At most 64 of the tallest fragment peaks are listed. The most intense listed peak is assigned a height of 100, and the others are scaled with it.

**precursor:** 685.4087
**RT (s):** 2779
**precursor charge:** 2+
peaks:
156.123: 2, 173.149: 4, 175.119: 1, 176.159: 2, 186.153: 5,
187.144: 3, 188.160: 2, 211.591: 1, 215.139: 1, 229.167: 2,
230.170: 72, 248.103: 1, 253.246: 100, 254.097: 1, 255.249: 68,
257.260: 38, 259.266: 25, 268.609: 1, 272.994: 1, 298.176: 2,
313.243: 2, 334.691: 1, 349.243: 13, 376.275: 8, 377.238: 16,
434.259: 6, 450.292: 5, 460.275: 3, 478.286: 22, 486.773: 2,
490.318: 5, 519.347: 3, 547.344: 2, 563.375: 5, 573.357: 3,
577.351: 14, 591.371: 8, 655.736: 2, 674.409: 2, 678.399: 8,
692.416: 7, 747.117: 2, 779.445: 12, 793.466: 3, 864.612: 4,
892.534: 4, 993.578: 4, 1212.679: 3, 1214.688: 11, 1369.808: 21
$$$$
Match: (tmt)-FTITTSNK(tmt) - near certain, 99%
PTMs: a TMT 6/10/11-plex tag on the N-terminus and a TMT 6/10/11-plex tag on K8
Molecular formula: C56[13C]8H106N12[15N]2O18
Monoisotopic mass: 1368.8019 Da
Precursor error: +0.7 ppm
Intensity explained: 44%
From protein: Signal peptidase complex subunit 3 (KIW84_055731, A0A9D4WYY2)
Observed mass: 1368.803 Da
Identified fragments:
m/z 376.275: y1
m/z 490.318: y2
m/z 577.351: y3
m/z 678.399: y4
m/z 779.445: y5
m/z 892.534: y6
m/z 993.578: y7
m/z 377.238: b1
m/z 478.286: b2
m/z 591.371: b3
m/z 692.416: b4
m/z 793.466: b5
m/z 460.275: b2-H2O
m/z 573.357: b3-H2O
m/z 674.409: b4-H2O
m/z 349.243: a1
m/z 450.292: a2
m/z 563.375: a3
m/z 1369.808: p
m/z 230.170: intact tag

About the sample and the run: Organism of origin: Lathyrus oleraceus subsp. oleraceus. Experimental condition: material: seed protein isolate. Proteolysis: trypsin. The peptides were measured on Q Exactive.